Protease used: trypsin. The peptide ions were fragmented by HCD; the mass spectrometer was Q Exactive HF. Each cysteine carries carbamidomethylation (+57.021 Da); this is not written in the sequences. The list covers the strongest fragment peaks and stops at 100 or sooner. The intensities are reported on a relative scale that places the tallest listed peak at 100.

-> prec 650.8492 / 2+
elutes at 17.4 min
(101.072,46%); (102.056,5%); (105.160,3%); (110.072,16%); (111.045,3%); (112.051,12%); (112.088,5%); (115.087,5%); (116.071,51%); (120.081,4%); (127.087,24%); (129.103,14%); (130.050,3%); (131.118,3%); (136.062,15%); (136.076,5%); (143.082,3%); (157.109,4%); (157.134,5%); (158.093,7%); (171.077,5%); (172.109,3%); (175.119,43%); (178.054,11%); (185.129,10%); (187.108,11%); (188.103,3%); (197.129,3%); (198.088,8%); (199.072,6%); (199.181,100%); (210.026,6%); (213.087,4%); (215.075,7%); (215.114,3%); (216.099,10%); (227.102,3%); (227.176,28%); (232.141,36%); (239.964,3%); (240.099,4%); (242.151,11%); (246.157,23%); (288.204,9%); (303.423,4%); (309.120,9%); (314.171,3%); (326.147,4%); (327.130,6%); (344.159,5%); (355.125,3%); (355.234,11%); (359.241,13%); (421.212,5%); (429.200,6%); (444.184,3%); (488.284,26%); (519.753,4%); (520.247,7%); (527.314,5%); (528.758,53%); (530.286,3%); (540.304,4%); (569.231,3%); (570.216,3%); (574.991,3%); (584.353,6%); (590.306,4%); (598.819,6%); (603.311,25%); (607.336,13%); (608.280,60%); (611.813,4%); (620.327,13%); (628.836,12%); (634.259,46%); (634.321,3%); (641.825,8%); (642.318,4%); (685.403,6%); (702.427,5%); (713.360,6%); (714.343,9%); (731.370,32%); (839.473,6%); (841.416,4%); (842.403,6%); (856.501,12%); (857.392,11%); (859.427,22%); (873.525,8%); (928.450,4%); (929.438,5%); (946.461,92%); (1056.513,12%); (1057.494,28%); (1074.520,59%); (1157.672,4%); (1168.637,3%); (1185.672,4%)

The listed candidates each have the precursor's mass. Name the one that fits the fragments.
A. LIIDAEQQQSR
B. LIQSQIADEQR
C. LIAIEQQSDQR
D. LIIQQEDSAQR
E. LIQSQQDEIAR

E: LIQSQQDEIAR.

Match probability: 99%
Fragment ions: [(175.119, "y1"), (246.157, "y2"), (359.241, "y3"), (488.284, "y4"), (603.311, "y5"), (731.370, "y6"), (859.427, "y7"), (946.461, "y8"), (1074.520, "y9"), (227.176, "b2"), (355.234, "b3"), (157.109, "y1-H2O"), (158.093, "y1-NH3"), (713.360, "y6-H2O"), (714.343, "y6-NH3"), (841.416, "y7-H2O"), (842.403, "y7-NH3"), (421.212, "y7-H2O++"), (928.450, "y8-H2O"), (929.438, "y8-NH3"), (1056.513, "y9-H2O"), (1057.494, "y9-NH3"), (528.758, "y9-H2O++"), (199.181, "a2"), (157.134, "internal-IA-CO"), (185.129, "internal-IA"), (188.103, "internal-QS-CO"), (198.088, "internal-QS-H2O"), (216.099, "internal-QS"), (242.151, "internal-IQ"), (314.171, "internal-EIA"), (326.147, "internal-QSQ-H2O"), (344.159, "internal-QSQ"), (429.200, "internal-DEIA"), (101.072, "immonium Q"), (102.056, "immonium E"), (112.088, "immonium R-NH3")]